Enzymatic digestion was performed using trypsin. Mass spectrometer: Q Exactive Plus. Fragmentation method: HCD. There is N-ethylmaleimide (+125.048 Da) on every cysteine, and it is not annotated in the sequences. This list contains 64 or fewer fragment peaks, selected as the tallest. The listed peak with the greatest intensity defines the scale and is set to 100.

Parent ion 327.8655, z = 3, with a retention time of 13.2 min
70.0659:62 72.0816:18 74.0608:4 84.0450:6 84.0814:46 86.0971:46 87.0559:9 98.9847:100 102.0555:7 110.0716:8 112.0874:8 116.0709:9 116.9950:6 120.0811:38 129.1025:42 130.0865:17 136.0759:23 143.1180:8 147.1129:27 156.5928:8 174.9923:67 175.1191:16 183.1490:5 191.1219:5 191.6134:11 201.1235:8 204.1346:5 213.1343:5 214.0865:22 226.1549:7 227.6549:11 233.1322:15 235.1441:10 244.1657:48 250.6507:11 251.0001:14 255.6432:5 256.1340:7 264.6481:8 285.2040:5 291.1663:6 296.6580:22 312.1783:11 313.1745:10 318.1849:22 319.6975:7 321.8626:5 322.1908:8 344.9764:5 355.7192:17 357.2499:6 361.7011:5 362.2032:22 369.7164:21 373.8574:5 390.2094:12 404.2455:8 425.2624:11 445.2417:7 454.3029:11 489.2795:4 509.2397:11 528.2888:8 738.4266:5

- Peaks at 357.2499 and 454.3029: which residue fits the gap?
  It works out to 97.0530, which fits proline (P) (residue mass 97.0528).

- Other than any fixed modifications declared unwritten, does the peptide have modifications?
  None.

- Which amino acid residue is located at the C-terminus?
  K = lysine.

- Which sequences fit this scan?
  * RKNEPLPK	near certain, 99%

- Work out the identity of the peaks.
  y1 +K (147.1129), y1²⁺ (74.0608), y2 +P (244.1657), y3 +L (357.2499), y4 +P (454.3029), y4²⁺ (227.6549), y6³⁺ +NE (233.1322), b2 +RK (285.2040), b4 +NE (528.2888), b4²⁺ (264.6481), b5²⁺ +P (313.1745), b6 +L (738.4266), b6²⁺ (369.7164), y1-H2O (129.1025), y1-NH3 (130.0865), y2-H2O (226.1549), b3-H2O²⁺ (191.1219), b3-NH3²⁺ (191.6134), b4-H2O²⁺ (255.6432), b4-NH3²⁺ (256.1340), p-H2O³⁺ (321.8626), p-NH3³⁺ (322.1908), immonium P (70.0659), immonium E-H2O (84.0450), immonium K-NH3 (84.0814), immonium L/I (86.0971), immonium N (87.0559), immonium E (102.0555), immonium R-NH3 (112.0874)